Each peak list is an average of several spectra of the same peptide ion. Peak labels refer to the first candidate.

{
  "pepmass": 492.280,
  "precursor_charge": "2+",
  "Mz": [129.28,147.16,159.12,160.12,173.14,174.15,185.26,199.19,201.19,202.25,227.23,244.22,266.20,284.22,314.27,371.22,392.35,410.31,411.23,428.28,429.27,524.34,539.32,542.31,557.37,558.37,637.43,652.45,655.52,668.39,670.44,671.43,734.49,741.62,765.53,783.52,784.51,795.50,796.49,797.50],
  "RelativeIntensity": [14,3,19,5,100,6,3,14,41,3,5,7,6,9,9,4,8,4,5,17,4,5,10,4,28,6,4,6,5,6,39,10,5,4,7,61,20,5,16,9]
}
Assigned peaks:
  129.28 y1-H2O
  147.16 y1
  173.14 a2
  201.19 b2
  266.20 y2-H2O
  284.22 y2
  314.27 b3
  371.22 y3
  392.35 y7^2+
  411.23 y4-NH3
  428.28 y4
  429.27 y4 iso1
  539.32 y5-H2O
  557.37 y5
  558.37 y5 iso1
  652.45 y6-H2O
  670.44 y6
  671.43 y6 iso1
  765.53 y7-H2O
  783.52 y7
  784.51 y7 iso1
Assignment: TVIIEGSHK - 0.99
Explained intensity: 76%; Bonds covered: 7 of 8; Order taken from the database: T1-V2

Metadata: The analysed material came from Zea mays. Fragmentation = HCD. Fragment masses are of low resolution, good to about 0.5 m/z.